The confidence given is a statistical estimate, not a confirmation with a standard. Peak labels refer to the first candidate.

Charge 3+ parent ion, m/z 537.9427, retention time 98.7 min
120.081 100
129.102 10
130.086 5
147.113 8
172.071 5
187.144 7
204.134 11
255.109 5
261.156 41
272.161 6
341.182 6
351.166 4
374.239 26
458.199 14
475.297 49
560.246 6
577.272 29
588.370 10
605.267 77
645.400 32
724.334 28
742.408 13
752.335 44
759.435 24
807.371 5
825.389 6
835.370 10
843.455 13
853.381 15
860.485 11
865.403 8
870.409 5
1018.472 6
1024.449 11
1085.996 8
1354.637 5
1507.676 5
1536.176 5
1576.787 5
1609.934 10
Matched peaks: y1 +K 147.113; y2 +G 204.134; y3 +G 261.156; y4 +L 374.239; y6 +LT 588.370; y8 +NG 759.435; y9 +T 860.485; b4 458.199; b5 +F 605.267; b6 +F 752.335; b7 +T 853.381; b9 +NG 1024.449; y1-H2O 129.102; y1-NH3 130.086; y8-NH3 742.408; y9-NH3 843.455; b2-NH3 255.109; b7-H2O 835.370; a5 577.272; a7 825.389; int NG 172.071; int GLT 272.161; imm F 120.081
Plausible peptides:
#1 DREGFFTNGLTLGGK	99%
Mods: none; Formula: C71H110N20O23; Theoretical neutral mass: 1610.8053 Da; Precursor error: +0.6 ppm; Explained intensity: 72%; Bond coverage: 9 of 14; Protein: Profilin-2 (Pfn2, Q9EPC6); Taxon: Rattus norvegicus

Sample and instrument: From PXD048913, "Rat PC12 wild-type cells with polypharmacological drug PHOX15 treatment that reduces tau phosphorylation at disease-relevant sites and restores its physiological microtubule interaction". The material is from Rattus norvegicus. Enzyme: trypsin. The instrument used was Q Exactive.